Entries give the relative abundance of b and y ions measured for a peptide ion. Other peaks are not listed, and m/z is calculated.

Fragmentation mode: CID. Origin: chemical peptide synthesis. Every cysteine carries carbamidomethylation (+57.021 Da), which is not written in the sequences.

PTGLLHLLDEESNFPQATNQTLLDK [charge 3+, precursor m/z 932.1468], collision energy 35
369.21 1 b4
375.22 5 y3
416.23 1 y7^2
466.76 2 y8^2
480.78 2 b9^2
482.30 2 b5
488.31 4 y4
502.27 5 y9^2
545.30 32 b10^2
566.30 2 y10^2
589.36 12 y5
609.82 6 b11^2
614.83 86 y11^2
619.36 4 b6
653.34 3 b12^2
688.36 15 y12^2
710.36 25 b13^2
717.41 10 y6
732.44 10 b7
745.39 3 y13^2
783.89 78 b14^2
788.90 11 y14^2
831.46 17 y7
832.42 14 b15^2
845.52 17 b8
853.42 6 y15^2
896.45 22 b16^2
917.94 14 y16^2
960.55 13 b9
975.46 2 y17^2
982.49 6 b18^2
1003.54 27 y9
1032.00 3 y18^2
1039.51 8 b19^2
1088.54 5 y19^2
1089.59 11 b10
1103.54 14 b20^2
1131.60 9 y10
1154.07 12 b21^2
1157.07 6 y20^2
1210.61 24 b22^2
1213.61 2 y21^2
1218.64 13 b11
1228.65 100 y11
1267.15 6 b23^2
1270.16 2 y22^2
1298.67 3 y23^2
1305.67 4 b12
1324.66 16 b24^2
1349.19 2 y24^2
1375.72 7 y12
1419.71 9 b13
1489.76 4 y13
1566.78 32 b14

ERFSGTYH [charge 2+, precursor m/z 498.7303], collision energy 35
156.08 39 y1
286.15 3 b2
319.14 12 y2
420.19 2 y3
433.22 2 b3
434.21 56 y7^2
477.21 11 y4
520.25 2 b4
564.24 3 y5
577.27 3 b5
678.32 14 b6
711.31 8 y6
841.38 100 b7

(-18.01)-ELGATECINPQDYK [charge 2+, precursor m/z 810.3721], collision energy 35
282.14 2 b3
310.18 9 y2
353.18 5 b4
425.20 7 y3
439.22 1 y7^2
454.23 10 b5
519.24 2 y8^2
553.26 4 y4
583.27 15 b6
583.76 4 y9^2
634.28 16 y10^2
650.31 74 y5
669.80 6 y11^2
698.31 11 y12^2
743.30 21 b7
754.86 6 y13^2
764.36 100 y6
856.39 33 b8
877.44 15 y7
970.43 24 b9
1037.47 37 y8
1067.48 2 b10
1166.51 11 y9
1195.54 5 b11
1267.56 6 y10
1310.57 7 b12
1473.63 9 b13

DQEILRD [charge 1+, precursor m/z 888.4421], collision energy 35
373.14 4 b3
486.22 3 b4
516.31 9 y4
599.30 2 b5
645.36 2 y5
755.40 28 b6
773.42 100 y6

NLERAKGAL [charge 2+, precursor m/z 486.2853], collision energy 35
203.14 6 y2
228.13 31 b2
257.14 2 b4^2
260.16 8 y3
308.20 5 y6^2
356.71 12 b6^2
357.18 14 b3
372.72 11 y7^2
385.22 17 b7^2
388.26 9 y4
420.74 97 b8^2
429.26 100 y8^2
459.29 11 y5
513.28 8 b4
584.32 15 b5
615.39 31 y6
712.41 69 b6
744.44 72 y7
769.43 9 b7
840.47 6 b8
857.52 3 y8